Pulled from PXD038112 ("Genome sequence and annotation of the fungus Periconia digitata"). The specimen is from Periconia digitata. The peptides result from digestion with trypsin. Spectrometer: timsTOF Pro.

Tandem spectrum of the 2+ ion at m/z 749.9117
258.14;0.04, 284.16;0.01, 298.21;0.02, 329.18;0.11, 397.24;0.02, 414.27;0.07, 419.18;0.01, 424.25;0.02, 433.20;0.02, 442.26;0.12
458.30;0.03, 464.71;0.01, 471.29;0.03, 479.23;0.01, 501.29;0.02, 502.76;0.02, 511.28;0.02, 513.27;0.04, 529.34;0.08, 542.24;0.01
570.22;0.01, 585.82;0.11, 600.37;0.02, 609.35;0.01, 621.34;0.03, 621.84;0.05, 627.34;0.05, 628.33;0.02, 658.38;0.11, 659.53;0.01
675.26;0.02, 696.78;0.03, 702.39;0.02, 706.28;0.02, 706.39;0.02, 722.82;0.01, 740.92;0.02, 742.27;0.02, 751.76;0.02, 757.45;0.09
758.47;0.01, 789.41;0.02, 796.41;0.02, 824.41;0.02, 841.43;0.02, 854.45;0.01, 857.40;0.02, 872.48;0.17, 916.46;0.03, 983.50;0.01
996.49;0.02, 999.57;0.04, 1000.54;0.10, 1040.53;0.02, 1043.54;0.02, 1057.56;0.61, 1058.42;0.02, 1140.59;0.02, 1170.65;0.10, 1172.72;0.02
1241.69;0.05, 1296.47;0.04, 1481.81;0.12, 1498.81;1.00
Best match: SGLAIGQDVEAVLAR 99%
Chemical formula: C64H111N19O22; Precursor error: -4.2 ppm; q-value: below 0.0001; Stretches of unproven order: G2-L3, L13-R15
Marked peaks: 458.30 -> y4, 529.34 -> y5, 658.38 -> y6, 757.45 -> y7, 872.48 -> y8, 1000.54 -> y9, 1057.56 -> y10, 1170.65 -> y11, 585.82 -> y11 2+, 1241.69 -> y12, 621.34 -> y12 2+, 706.39 -> y14 2+, 258.14 -> b3, 329.18 -> b4, 442.26 -> b5, 627.34 -> b7, 841.43 -> b9, 1140.59 -> b12, 854.45 -> y8-H2O, 983.50 -> y9-NH3, 1040.53 -> y10-NH3, 424.25 -> b5-H2O, 824.41 -> b9-NH3, 414.27 -> a5, 740.92 -> prec-H2O 2+, 1498.81 -> prec, 298.21 -> int(LAI)